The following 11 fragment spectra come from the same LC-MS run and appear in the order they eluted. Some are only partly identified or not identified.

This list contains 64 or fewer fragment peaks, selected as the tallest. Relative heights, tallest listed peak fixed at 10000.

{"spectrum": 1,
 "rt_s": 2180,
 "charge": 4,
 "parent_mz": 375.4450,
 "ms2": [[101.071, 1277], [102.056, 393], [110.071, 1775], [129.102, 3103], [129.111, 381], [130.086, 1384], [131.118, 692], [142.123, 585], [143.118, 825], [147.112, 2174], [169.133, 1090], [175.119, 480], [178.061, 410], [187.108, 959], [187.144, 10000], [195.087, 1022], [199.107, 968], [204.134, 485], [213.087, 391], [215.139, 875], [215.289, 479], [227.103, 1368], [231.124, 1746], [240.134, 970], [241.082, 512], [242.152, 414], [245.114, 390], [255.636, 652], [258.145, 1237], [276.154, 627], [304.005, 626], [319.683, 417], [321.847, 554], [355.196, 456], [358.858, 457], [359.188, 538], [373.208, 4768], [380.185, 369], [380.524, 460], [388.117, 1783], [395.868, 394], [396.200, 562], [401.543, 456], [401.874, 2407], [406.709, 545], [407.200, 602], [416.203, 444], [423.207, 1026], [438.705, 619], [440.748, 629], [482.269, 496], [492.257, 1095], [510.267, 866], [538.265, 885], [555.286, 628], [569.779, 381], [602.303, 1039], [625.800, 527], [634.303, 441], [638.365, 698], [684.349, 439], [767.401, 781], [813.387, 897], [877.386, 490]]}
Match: TLQEM(ox)LEKHPEK
Probability correct: 99%
Annotated peaks: 101.071 -> imm Q, 102.056 -> imm E, 110.071 -> imm H, 129.102 -> y1-H2O+, 130.086 -> y1-NH3+, 147.112 -> y1+, 187.108 -> y3++, 187.144 -> a2+, 199.107 -> int. PE-CO, 215.139 -> b2+, 227.103 -> int. PE, 242.152 -> int. LQ, 255.636 -> y4++, 258.145 -> y2-H2O+, 276.154 -> y2+, 319.683 -> y5++, 355.196 -> y3-H2O+, 373.208 -> y3+, 440.748 -> y7++, 492.257 -> y4-H2O+, 510.267 -> y4+, 569.779 -> y9-H2O++, 634.303 -> y10-NH3++, 638.365 -> y5+, 767.401 -> y6+

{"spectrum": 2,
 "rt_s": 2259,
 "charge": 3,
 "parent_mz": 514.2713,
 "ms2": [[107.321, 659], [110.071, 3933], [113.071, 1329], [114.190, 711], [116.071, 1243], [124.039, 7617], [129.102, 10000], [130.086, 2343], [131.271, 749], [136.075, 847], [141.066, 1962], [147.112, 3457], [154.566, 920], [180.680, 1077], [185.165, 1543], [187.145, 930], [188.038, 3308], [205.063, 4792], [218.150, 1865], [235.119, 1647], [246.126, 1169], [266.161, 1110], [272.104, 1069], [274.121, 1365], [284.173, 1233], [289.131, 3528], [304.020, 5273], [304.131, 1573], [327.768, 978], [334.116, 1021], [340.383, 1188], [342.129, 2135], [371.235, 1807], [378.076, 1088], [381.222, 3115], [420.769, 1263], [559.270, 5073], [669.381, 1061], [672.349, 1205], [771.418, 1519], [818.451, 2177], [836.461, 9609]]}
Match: GM(ox)VLC(cam)KPGSITPHK
Probability correct: 90%
Annotated peaks: 110.071 -> imm H, 129.102 -> y1-H2O+, 130.086 -> y1-NH3+, 141.066 -> b2-CH4SO+, 147.112 -> y1+, 205.063 -> b2+, 266.161 -> y2-H2O+, 284.173 -> y2+, 304.131 -> b3+, 381.222 -> y3+, 818.451 -> y8-H2O+, 836.461 -> y8+

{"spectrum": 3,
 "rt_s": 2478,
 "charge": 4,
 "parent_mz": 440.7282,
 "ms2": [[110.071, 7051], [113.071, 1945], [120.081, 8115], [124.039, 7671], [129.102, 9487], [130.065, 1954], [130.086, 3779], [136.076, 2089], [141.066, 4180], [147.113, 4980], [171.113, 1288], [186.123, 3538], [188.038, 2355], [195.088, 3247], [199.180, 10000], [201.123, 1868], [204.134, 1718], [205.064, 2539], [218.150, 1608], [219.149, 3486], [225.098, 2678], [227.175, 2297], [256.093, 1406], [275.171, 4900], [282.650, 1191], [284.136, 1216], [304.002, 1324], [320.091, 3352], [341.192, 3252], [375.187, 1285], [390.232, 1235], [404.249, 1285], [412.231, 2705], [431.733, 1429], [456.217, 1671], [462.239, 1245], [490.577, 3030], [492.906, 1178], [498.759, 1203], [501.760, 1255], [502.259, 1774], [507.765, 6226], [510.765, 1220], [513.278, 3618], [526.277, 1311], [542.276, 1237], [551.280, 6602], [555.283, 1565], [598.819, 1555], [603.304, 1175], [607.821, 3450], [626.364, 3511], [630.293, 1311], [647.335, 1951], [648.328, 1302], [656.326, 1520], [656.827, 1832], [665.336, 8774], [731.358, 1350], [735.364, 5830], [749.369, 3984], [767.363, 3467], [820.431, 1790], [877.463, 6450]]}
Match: ILGM(ox)DLSHGGHLTHGAK
Probability correct: 99%
Annotated peaks: 110.071 -> imm H, 129.102 -> y1-H2O+, 130.086 -> y1-NH3+, 147.113 -> y1+, 171.113 -> int. LG, 195.088 -> int. HG, 199.180 -> a2+, 201.123 -> y2-NH3+, 205.064 -> int. GM(ox), 218.150 -> y2+, 225.098 -> int. SH, 227.175 -> b2+, 275.171 -> y3+, 320.091 -> int. GM(ox)D, 412.231 -> y4+, 492.906 -> y14+++, 498.759 -> y10-H2O++, 507.765 -> y10++, 513.278 -> y5+, 542.276 -> y11-H2O++, 551.280 -> y11++, 598.819 -> y12-H2O++, 607.821 -> y12++, 626.364 -> y6+, 656.326 -> y13-H2O++, 656.827 -> y13-NH3++, 665.336 -> y13++, 735.364 -> y15-CH4SO++, 767.363 -> y15++, 877.463 -> y9+

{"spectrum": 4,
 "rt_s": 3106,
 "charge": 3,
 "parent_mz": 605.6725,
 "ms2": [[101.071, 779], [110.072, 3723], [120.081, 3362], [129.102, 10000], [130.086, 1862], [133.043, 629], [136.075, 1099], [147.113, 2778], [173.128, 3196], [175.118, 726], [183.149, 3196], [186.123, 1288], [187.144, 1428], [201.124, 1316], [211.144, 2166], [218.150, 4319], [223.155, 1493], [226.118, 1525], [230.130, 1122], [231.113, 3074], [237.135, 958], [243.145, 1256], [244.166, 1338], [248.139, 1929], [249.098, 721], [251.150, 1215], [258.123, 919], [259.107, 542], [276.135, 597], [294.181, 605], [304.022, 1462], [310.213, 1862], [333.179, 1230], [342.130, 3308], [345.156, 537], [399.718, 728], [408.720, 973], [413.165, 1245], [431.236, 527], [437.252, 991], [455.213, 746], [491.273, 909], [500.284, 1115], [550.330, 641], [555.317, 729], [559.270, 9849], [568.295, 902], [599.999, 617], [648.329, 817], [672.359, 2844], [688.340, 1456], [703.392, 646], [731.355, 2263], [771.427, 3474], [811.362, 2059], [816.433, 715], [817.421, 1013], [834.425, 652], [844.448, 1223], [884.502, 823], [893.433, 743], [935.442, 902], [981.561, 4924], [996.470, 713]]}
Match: QFSTNKKPIVLPEDAK
Probability correct: 99%
Annotated peaks: 101.071 -> a1+, 120.081 -> imm F, 129.102 -> y1-H2O+, 130.086 -> y1-NH3+, 147.113 -> y1+, 183.149 -> int. PI-CO, 201.124 -> y2-NH3+, 211.144 -> int. PI, 218.150 -> y2+, 243.145 -> int. NK, 248.139 -> a2+, 258.123 -> b2-H2O+, 259.107 -> b2-NH3+, 276.135 -> b2+, 310.213 -> int. PIV, 333.179 -> y3+, 342.130 -> int. PED, 345.156 -> b3-H2O+, 408.720 -> b7-H2O++, 413.165 -> int. PEDA, 455.213 -> int. LPED, 559.270 -> y5+, 599.999 -> parent-NH3+++, 672.359 -> y6+, 688.340 -> b6-H2O+, 771.427 -> y7+, 816.433 -> b7-H2O+, 817.421 -> b7-NH3+, 884.502 -> y8+, 981.561 -> y9+

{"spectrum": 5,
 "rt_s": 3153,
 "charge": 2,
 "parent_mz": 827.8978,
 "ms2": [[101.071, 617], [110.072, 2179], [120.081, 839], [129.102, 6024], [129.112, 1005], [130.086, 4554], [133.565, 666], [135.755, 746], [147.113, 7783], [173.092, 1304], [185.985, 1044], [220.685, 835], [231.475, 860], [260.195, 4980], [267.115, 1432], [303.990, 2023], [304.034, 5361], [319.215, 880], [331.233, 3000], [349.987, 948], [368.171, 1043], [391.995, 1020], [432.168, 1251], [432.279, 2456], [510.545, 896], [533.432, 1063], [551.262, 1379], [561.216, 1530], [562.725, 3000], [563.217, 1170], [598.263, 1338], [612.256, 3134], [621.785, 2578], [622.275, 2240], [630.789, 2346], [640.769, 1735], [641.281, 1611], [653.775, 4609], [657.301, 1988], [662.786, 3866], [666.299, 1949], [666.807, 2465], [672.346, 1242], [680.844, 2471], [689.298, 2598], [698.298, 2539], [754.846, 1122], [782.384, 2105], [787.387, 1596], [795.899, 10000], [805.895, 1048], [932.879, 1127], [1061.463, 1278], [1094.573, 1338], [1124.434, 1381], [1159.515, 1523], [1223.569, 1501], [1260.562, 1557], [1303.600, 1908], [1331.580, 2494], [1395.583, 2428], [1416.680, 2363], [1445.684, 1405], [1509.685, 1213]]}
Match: M(ox)FHEYRDEVTALK
Probability correct: 99%
Annotated peaks: 110.072 -> imm H, 120.081 -> imm F, 129.102 -> y1-H2O+, 129.112 -> imm R, 130.086 -> y1-NH3+, 147.113 -> y1+, 173.092 -> int. TA, 260.195 -> y2+, 267.115 -> a2+, 331.233 -> y3+, 368.171 -> b3-CH4SO+, 432.168 -> b3+, 432.279 -> y4+, 561.216 -> b4+, 562.725 -> b8++, 612.256 -> b9++, 653.775 -> b10-H2O++, 662.786 -> b10++, 672.346 -> y11-NH3++, 680.844 -> y11++, 689.298 -> b11-H2O++, 698.298 -> b11++, 754.846 -> b12++, 795.899 -> parent-CH4SO++, 1094.573 -> y9+, 1124.434 -> b8+, 1159.515 -> b9-CH4SO+, 1260.562 -> b10-CH4SO+, 1395.583 -> b11+

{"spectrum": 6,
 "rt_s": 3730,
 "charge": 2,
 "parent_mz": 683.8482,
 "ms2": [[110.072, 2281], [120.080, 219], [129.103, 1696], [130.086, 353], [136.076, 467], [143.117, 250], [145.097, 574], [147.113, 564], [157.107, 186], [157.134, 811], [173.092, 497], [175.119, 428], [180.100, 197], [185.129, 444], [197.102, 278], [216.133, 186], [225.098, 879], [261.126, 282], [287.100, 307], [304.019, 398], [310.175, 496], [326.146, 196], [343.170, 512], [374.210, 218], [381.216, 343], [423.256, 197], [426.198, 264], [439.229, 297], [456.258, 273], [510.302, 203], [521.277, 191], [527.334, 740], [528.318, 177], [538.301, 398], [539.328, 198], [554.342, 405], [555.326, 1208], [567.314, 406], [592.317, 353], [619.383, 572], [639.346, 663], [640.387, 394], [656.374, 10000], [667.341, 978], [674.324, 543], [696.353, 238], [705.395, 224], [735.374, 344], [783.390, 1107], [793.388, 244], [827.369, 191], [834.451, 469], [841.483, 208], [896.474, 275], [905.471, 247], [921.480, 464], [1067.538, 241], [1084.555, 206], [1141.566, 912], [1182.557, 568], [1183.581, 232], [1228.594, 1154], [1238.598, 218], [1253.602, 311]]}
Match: TASTTAEIANM(ox)IK
Probability correct: 90%
Annotated peaks: 129.103 -> y1-H2O+, 130.086 -> y1-NH3+, 145.097 -> a2+, 147.113 -> y1+, 173.092 -> b2+, 521.277 -> y4+, 528.318 -> y5-CH4SO+, 592.317 -> y5+, 705.395 -> y6+, 834.451 -> y7+, 841.483 -> y8-CH4SO+, 905.471 -> y8+

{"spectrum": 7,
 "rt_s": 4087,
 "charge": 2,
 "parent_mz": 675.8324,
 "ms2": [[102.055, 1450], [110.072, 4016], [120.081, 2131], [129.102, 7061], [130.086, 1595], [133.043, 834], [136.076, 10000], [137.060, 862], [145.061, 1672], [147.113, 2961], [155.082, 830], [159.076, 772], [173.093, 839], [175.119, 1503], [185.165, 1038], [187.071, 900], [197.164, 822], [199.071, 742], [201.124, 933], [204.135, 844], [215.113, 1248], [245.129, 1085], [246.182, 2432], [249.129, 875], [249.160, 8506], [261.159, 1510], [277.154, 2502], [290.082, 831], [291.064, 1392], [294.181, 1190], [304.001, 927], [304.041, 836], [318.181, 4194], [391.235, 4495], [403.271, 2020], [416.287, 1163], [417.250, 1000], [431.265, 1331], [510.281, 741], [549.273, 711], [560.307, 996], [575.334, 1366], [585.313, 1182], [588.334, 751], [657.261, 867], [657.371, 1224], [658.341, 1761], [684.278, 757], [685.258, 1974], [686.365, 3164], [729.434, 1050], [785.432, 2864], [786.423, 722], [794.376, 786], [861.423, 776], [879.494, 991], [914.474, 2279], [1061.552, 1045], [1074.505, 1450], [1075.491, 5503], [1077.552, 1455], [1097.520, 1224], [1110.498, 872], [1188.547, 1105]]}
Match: YLC(cam)EVTGHPFK
Probability correct: 99%
Annotated peaks: 102.055 -> imm E, 110.072 -> imm H, 120.081 -> imm F, 129.102 -> y1-H2O+, 130.086 -> y1-NH3+, 133.043 -> imm C(cam), 136.076 -> imm Y, 147.113 -> y1+, 159.076 -> int. TG, 201.124 -> int. VT, 245.129 -> int. PF, 249.160 -> a2+, 277.154 -> b2+, 290.082 -> int. C(cam)E, 294.181 -> y2+, 391.235 -> y3+, 510.281 -> y4-H2O+, 585.313 -> y5+, 686.365 -> y6+, 785.432 -> y7+, 914.474 -> y8+, 1074.505 -> y9+

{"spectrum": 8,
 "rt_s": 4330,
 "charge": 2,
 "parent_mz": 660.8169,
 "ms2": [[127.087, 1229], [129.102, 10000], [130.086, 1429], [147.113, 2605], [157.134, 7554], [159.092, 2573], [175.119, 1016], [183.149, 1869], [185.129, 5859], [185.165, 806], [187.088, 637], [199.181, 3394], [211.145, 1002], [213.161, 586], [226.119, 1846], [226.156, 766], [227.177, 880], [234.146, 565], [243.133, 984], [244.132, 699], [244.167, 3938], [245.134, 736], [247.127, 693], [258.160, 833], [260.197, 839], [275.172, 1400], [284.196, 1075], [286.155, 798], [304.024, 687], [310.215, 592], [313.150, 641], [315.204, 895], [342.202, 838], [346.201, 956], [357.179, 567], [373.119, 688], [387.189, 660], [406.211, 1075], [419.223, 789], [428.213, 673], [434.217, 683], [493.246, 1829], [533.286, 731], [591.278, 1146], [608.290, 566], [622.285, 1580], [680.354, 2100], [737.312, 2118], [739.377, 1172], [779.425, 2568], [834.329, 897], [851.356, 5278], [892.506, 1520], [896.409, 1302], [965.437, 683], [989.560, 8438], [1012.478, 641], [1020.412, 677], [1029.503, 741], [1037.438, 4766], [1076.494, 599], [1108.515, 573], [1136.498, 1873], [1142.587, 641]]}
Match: AIVWNDESMGAK
Probability correct: 99%
Annotated peaks: 129.102 -> y1-H2O+, 130.086 -> y1-NH3+, 147.113 -> y1+, 157.134 -> a2+, 159.092 -> imm W, 185.129 -> b2+, 275.172 -> y3+, 284.196 -> b3+, 406.211 -> y4+, 493.246 -> y5+, 622.285 -> y6+, 737.312 -> y7+, 834.329 -> y8-NH3+, 851.356 -> y8+, 1020.412 -> y9-NH3+, 1037.438 -> y9+, 1136.498 -> y10+

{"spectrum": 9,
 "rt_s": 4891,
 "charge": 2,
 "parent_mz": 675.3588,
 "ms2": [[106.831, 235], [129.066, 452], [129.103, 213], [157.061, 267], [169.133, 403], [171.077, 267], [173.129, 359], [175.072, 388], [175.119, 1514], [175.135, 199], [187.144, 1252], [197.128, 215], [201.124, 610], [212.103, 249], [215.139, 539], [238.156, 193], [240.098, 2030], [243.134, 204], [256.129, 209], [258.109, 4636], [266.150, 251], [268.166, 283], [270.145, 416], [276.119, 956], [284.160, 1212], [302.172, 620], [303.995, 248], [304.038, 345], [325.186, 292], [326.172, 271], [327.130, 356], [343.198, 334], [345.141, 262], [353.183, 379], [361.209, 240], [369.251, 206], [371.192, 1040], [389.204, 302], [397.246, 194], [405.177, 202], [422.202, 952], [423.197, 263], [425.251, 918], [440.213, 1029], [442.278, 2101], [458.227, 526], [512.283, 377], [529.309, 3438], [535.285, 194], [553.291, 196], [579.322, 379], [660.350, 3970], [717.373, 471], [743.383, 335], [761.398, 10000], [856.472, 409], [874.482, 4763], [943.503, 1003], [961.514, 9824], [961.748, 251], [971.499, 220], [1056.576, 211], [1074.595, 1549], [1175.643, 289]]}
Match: SSTLSLTMSPAVR
Probability correct: 99%
Annotated peaks: 157.061 -> b2-H2O+, 173.129 -> int. LS-CO, 175.072 -> b2+, 175.119 -> y1+, 187.144 -> int. TL-CO, 197.128 -> int. TL-H2O, 201.124 -> int. LS, 215.139 -> int. TL, 256.129 -> int. SPA, 258.109 -> b3-H2O+, 268.166 -> int. PAV, 276.119 -> b3+, 284.160 -> int. STL-H2O, 302.172 -> int. STL, 361.209 -> a4+, 371.192 -> b4-H2O+, 389.204 -> b4+, 425.251 -> y4-NH3+, 442.278 -> y4+, 458.227 -> b5-H2O+, 512.283 -> y5-NH3+, 529.309 -> y5+, 579.322 -> y11-H2O++, 660.350 -> y6+, 743.383 -> y7-H2O+, 761.398 -> y7+, 856.472 -> y8-H2O+, 874.482 -> y8+, 943.503 -> y9-H2O+, 961.514 -> y9+, 1074.595 -> y10+, 1175.643 -> y11+

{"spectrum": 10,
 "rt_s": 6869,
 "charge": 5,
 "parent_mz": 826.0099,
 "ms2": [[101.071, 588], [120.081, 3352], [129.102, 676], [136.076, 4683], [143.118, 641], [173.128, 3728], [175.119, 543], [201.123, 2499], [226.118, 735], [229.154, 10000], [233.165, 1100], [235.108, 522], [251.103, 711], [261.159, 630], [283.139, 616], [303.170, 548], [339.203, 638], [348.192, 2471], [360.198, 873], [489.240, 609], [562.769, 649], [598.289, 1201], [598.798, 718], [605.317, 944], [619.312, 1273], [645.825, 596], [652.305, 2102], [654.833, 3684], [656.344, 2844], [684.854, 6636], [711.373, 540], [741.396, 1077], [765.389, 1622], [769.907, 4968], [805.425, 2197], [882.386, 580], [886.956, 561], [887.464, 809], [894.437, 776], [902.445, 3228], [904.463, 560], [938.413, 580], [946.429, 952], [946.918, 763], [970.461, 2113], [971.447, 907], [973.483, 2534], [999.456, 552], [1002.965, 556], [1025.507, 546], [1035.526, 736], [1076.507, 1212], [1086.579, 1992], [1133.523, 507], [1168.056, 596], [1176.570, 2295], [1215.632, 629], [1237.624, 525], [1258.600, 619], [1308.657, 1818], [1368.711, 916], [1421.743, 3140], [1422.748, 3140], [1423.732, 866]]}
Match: unidentified

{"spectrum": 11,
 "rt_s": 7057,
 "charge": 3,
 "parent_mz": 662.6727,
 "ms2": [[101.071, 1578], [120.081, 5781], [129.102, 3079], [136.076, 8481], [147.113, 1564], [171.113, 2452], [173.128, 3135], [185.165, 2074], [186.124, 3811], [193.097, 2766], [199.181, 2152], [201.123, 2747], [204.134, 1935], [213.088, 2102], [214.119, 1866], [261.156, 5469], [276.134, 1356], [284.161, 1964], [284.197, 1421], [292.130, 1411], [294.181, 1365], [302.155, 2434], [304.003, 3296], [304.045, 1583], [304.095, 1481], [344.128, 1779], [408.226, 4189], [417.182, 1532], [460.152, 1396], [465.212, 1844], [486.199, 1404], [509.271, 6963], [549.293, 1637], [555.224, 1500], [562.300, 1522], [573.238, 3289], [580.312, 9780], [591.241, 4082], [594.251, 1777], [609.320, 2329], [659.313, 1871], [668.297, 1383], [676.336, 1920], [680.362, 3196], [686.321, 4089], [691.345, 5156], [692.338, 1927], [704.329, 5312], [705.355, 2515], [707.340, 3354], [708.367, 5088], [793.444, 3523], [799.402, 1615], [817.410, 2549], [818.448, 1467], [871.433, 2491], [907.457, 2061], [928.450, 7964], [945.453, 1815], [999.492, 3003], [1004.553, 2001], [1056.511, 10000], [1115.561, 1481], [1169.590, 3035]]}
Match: LSSDMGLIIGAGYQATFGGK
Probability correct: 99%
Annotated peaks: 101.071 -> imm Q, 120.081 -> imm F, 129.102 -> y1-H2O+, 136.076 -> imm Y, 147.113 -> y1+, 171.113 -> int. GL, 173.128 -> a2+, 186.124 -> y2-H2O+, 201.123 -> b2+, 204.134 -> y2+, 261.156 -> y3+, 284.197 -> int. GLI, 292.130 -> int. YQ, 302.155 -> int. MGL, 304.095 -> int. DMG, 408.226 -> y4+, 417.182 -> int. DMGL, 509.271 -> y5+, 562.300 -> y6-H2O+, 573.238 -> b6-H2O+, 580.312 -> y6+, 591.241 -> b6+, 676.336 -> a7+, 686.321 -> b7-H2O+, 691.345 -> y7-NH3+, 704.329 -> b7+, 708.367 -> y7+, 799.402 -> b8-H2O+, 817.410 -> b8+, 871.433 -> y8+, 928.450 -> y9+, 999.492 -> y10+, 1056.511 -> y11+, 1169.590 -> y12+

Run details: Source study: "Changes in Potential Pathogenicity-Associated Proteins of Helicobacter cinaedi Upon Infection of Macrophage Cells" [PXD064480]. Derived from Helicobacter cinaedi CCUG 18818 = ATCC BAA-847. Recorded for this sample: strain: ATCC BAA-847. Digest: trypsin. Instrument | Q Exactive HF.